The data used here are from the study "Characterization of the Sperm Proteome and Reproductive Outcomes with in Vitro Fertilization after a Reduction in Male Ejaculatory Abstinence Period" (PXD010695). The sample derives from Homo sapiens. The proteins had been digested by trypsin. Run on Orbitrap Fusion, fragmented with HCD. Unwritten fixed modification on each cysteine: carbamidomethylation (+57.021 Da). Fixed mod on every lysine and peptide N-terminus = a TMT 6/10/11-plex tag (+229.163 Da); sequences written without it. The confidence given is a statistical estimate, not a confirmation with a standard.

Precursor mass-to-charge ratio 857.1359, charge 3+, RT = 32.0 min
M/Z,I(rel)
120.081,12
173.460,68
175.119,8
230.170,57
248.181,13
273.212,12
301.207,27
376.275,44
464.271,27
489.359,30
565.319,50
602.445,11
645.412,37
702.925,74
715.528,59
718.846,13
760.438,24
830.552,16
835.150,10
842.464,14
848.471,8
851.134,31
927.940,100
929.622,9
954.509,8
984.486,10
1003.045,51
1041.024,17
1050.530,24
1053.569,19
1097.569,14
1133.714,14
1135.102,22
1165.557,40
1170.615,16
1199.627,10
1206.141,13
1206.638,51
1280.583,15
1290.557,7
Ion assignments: 376.275 y(1); 489.359 y(2); 602.445 y(3); 715.528 y(4); 830.552 y(5); 929.622 y(6); 1133.714 y(8); 645.412 y(9)++; 702.925 y(10)++; 760.438 y(11)++; 1003.045 y(16)++; 1053.569 y(17)++; 1135.102 y(18)++; 301.207 b(1); 464.271 b(2); 565.319 b(3); 848.471 b(6); 1050.530 b(8); 1165.557 b(9); 1280.583 b(10); 718.846 b(11)++; 927.940 b(15)++; 984.486 b(16)++; 1041.024 b(17)++; 1097.569 b(18)++; 273.212 a(1); 851.134 prec-H2O+++; 120.081 imm. F; 230.170 whole tag
Top hit: AYTPVSSDDDRGFVDLIIK, probability 99%
PTMs: only the fixed ones; Formula: C110[13C]8H187N25[15N]2O36; Precursor mass error: +0.7 ppm; Share of listed intensity explained: 80%; Bonds covered: 14 of 18; Species: Homo sapiens; Order not fixed by the main ion series: P4-S6, S7-D8, G12-F13